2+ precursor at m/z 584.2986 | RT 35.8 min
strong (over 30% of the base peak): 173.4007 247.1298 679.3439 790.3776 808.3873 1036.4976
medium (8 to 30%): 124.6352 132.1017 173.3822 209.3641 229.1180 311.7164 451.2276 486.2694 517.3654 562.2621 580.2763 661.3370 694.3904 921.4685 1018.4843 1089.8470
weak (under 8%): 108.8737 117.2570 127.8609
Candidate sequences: {"EALHEVELDL": "99%"}
Modifications: none
Molecular formula: C51H82N12O19
Monoisotopic mass: 1166.5819 Da
Error: +0.6 ppm
Bond coverage: 6 of 9
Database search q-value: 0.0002
Cleavage: one end was not made by the enzyme
Order not shown by the fragments: E1-H4
Identified fragments:
* 808.3873 = b7
* 247.1298 = y2
* 790.3776 = b7-H2O
* 1036.4976 = b9
* 679.3439 = b6
* 132.1017 = y1
* 229.1180 = y2-H2O
* 451.2276 = b4
* 580.2763 = b5
* 921.4685 = b8
* 661.3370 = b6-H2O
* 1018.4843 = b9-H2O
* 562.2621 = b5-H2O

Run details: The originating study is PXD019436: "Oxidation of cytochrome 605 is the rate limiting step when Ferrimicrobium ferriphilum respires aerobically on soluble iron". The biological material was derived from Ferrimicrobium acidiphilum DSM 19497. Experimental condition: run type: fraction series; strain: DSM 19497; material: cells; fraction: basic reverse phase fraction 04. enzyme=trypsin. Peptides were fragmented with HCD and the spectra were recorded on Orbitrap Fusion.